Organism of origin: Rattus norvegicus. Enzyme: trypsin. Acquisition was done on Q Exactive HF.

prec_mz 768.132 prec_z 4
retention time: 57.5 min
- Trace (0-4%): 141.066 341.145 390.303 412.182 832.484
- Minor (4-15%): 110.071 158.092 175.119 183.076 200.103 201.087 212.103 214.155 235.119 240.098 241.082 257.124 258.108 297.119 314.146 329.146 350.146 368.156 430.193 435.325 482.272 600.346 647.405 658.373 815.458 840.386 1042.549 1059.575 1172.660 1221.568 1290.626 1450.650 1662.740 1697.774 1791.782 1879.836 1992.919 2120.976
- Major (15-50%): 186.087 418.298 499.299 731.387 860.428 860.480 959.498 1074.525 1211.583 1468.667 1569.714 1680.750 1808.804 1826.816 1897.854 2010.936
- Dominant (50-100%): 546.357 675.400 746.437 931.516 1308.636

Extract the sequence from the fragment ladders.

In neutral form, the 4+ precursor at m/z 768.132 has a mass of 3068.499 Da.

Take water plus a proton (19.018) as the start and read the y series from the C-terminus:
y1 175.119: +156.101 = R
y(n) 499.299: +324.180 = residues not identified by this step
y(n) 600.346: +101.047 = T
y(n) 731.387: +131.041 = M
y(n) 860.428: +129.041 = E
y(n) 959.498: +99.070 = V
y(n) 1074.525: +115.027 = D
y(n) 1211.583: +137.058 = H
y(n) 1308.636: +97.053 = P
y(n) 1468.667: +160.031 = C(+57.02)
y(n) 1569.714: +101.047 = T
y(n) 1697.774: +128.060 = Q
y(n) 1826.816: +129.042 = E
y(n) 1897.854: +71.038 = A
y(n) 2010.936: +113.082 = L/I
Subtract the last y ion from the whole peptide (MH+): 1058.57 = residues not identified by this step

From the N-terminus, the b series, with one proton (1.007) as its origin:
b1 418.298: +417.291 = L/I with the terminal +304.21
b2 546.357: +128.059 = Q
b3 675.400: +129.043 = E
b4 746.437: +71.037 = A
b5 860.480: +114.043 = N
b6 931.516: +71.036 = A
b7 1059.575: +128.059 = Q
b8 1172.660: +113.085 = L/I

Together the steps give [+304.2071]-LQEANAQLAEQTC[+57.0215]PHDVEMT<gap 324.180>R, with each open stretch written as its mass. I and L are not distinguished.

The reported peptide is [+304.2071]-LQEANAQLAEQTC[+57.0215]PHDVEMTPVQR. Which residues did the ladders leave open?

324.180 Da is PVQ, whose residues add up to 324.180.
Whole peptide: calculated 3068.498 Da, measured 3068.499.

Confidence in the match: almost certain
Marked peaks: 110.071 is immonium H; 158.092 is y1-NH3+; 175.119 is y1+; 183.076 is EA-H2O internal; 186.087 is AN internal; 200.103 is AQ internal; 201.087 is EA internal; 235.119 is PH internal; 240.098 is QE-H2O internal; 257.124 is ANA internal; 258.108 is QE internal; 314.146 is NAQ internal; 329.146 is QEA internal; 350.146 is PHD internal; 390.303 is a1+; 418.298 is b1+; 430.193 is AEQT internal; 482.272 is y4-NH3+; 499.299 is y4+; 546.357 is b2+; 600.346 is y5+; 647.405 is a3+; 658.373 is b3-NH3+; 675.400 is b3+; 731.387 is y6+; 746.437 is b4+; 832.484 is a5+; 840.386 is y14-H2O++; 860.428 is y7+; 860.480 is b5+; 931.516 is b6+; 959.498 is y8+; 1042.549 is b7-NH3+; 1059.575 is b7+; 1074.525 is y9+; 1172.660 is b8+; 1211.583 is y10+; 1290.626 is y11-H2O+; 1308.636 is y11+; 1450.650 is y12-H2O+; 1468.667 is y12+; 1569.714 is y13+; 1680.750 is y14-NH3+; 1697.774 is y14+; 1808.804 is y15-H2O+; 1826.816 is y15+; 1879.836 is y16-H2O+; 1897.854 is y16+; 1992.919 is y17-H2O+; 2010.936 is y17+; 2120.976 is y18-H2O+